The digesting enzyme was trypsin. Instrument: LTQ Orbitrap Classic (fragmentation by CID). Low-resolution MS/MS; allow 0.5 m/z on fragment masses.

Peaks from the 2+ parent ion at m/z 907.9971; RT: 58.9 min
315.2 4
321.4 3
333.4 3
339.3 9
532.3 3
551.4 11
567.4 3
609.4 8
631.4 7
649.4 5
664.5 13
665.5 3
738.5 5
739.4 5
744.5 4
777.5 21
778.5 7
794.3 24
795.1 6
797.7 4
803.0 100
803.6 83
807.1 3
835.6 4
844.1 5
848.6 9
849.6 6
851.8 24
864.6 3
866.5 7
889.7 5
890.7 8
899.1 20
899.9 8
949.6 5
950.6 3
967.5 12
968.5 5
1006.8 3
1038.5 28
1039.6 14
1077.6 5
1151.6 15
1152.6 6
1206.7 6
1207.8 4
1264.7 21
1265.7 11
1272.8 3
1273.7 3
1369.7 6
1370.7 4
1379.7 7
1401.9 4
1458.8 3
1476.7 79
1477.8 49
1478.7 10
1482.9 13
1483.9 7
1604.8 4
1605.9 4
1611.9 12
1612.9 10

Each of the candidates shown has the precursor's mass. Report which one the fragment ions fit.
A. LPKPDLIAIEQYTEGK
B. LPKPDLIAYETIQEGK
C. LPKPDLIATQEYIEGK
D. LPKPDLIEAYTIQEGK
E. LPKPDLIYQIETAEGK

C, LPKPDLIATQEYIEGK. Matches (b and y ions) = 19 for A, 18 for B, 24 for C, 16 for D and 16 for E.

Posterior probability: 99%
Peak annotations: {"315.2": "y(3)-H2O", "321.4": "b(3)-H2O", "333.4": "y(3)", "339.3": "b(3)", "551.4": "b(5)", "609.4": "y(5)", "664.5": "b(6)", "665.5": "b(6) M+1", "738.5": "y(6)", "777.5": "b(7)", "778.5": "b(7) M+1", "803.0": "y(14)^2", "848.6": "b(8)", "849.6": "b(8) M+1", "851.8": "y(15)^2", "866.5": "y(7)", "899.1": "precursor-H2O^2", "967.5": "y(8)", "968.5": "y(8) M+1", "1038.5": "y(9)", "1039.6": "y(9) M+1", "1077.6": "b(10)", "1151.6": "y(10)", "1152.6": "y(10) M+1", "1206.7": "b(11)", "1207.8": "b(11) M+1", "1264.7": "y(11)", "1265.7": "y(11) M+1", "1369.7": "b(12)", "1370.7": "b(12) M+1", "1379.7": "y(12)", "1458.8": "y(13)-H2O", "1476.7": "y(13)", "1477.8": "y(13) M+1", "1482.9": "b(13)", "1483.9": "b(13) M+1", "1604.8": "y(14)", "1605.9": "y(14) M+1", "1611.9": "b(14)", "1612.9": "b(14) M+1"}